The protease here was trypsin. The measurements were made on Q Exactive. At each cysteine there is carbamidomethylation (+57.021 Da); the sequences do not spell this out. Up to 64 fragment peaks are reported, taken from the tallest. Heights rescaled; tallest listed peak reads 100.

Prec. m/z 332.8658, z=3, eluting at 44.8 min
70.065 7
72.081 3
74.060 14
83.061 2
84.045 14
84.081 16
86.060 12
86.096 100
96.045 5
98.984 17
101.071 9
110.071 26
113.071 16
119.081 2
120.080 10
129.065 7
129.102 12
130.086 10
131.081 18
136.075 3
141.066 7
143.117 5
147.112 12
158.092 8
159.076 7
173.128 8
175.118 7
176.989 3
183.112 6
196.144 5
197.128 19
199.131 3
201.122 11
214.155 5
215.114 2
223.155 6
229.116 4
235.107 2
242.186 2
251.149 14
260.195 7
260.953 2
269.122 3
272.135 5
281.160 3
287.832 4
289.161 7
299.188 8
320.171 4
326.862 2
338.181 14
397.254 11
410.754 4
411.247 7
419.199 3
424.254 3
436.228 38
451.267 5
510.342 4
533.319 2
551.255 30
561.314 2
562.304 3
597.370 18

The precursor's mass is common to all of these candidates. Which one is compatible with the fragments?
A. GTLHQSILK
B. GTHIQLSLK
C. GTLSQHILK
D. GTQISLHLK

D

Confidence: 0.99
Ions assigned:
  147.112 y1
  74.060 y1++
  260.195 y2
  397.254 y3
  199.131 y3++
  510.342 y4
  597.370 y5
  299.188 y5++
  159.076 b2
  129.102 y1-H2O
  130.086 y1-NH3
  242.186 y2-H2O
  410.754 y7-H2O++
  411.247 y7-NH3++
  141.066 b2-H2O
  269.122 b3-H2O
  131.081 a2
  326.862 precursor-H2O+++
  173.128 internal-IS-CO
  183.112 internal-IS-H2O
  201.122 internal-IS
  223.155 internal-LH-CO
  251.149 internal-LH
  320.171 internal-SLH-H2O
  338.181 internal-SLH
  451.267 internal-ISLH
  84.045 imm. Q-NH3
  84.081 imm. K-NH3
  86.096 imm. L/I
  101.071 imm. Q
  110.071 imm. H